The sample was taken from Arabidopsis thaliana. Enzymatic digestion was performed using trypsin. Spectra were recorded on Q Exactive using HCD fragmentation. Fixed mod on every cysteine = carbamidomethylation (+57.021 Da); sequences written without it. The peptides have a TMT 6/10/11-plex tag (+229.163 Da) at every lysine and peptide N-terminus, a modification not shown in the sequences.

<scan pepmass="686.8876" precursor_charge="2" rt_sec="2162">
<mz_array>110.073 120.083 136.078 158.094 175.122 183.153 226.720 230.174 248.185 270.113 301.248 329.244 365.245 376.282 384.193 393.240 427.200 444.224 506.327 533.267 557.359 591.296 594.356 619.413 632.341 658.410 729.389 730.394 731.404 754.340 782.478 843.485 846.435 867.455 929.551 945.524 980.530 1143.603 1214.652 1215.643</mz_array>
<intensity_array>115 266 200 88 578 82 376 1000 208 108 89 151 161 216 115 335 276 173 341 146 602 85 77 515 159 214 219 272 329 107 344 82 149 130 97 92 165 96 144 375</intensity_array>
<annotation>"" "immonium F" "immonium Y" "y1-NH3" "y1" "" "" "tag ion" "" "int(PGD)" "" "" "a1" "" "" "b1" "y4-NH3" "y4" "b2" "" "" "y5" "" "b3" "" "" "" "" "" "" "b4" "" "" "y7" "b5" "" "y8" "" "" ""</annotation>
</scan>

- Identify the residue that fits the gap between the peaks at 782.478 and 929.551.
  A difference of 147.073 is observed; it matches phenylalanine (F), residue mass 147.068.

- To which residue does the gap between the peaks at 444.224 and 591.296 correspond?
  It works out to 147.072, which fits phenylalanine (F) (residue mass 147.068).

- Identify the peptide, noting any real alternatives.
  * YLLYFPGDR (very strong, 99%)

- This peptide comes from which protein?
  (thale cress) hypothetical protein (AT9943_LOCUS3133, A0A7G2E0N8), residues 168 to 176 (other genes whose proteins hold it: 3).

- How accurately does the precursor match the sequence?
  The theoretical value, m/z 686.8768, yields a relative error of +15.8 ppm.